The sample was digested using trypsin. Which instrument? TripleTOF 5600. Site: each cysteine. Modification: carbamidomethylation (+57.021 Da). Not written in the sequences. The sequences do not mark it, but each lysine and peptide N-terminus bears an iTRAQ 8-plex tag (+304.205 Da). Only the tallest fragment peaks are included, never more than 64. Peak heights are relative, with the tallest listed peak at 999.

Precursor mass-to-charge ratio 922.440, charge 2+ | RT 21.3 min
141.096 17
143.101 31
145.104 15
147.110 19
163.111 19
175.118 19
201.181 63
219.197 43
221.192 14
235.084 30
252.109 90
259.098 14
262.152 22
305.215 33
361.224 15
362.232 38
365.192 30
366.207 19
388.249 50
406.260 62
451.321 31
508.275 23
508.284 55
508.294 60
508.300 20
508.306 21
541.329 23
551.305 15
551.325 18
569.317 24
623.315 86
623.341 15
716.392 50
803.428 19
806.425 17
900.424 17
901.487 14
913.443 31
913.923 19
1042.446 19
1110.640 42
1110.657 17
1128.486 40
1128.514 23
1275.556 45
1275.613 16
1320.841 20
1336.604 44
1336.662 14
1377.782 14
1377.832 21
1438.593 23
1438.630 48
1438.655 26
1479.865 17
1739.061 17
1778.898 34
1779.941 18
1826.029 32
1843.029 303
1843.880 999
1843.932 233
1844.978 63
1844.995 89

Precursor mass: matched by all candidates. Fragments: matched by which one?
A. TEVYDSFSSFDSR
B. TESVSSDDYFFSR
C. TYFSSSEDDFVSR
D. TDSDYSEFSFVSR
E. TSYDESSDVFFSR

Answer: C
Matched b and y ions per candidate: 4 for A, 4 for B, 13 for C, 7 for D and 5 for E.

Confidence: confident
Fragment annotation: 175.118 = y1, 262.152 = y2, 305.215 = cleaved tag, 361.224 = y3, 406.260 = b1, 508.284 = y4, 541.329 = a2, 551.305 = b2-H2O, 569.317 = b2, 623.315 = y5, 716.392 = b3, 803.428 = b4, 913.443 = prec-H2O^2+, 913.923 = prec-NH3^2+, 1128.486 = y10, 1275.556 = y11, 1336.604 = b9, 1438.630 = y12, 1843.880 = prec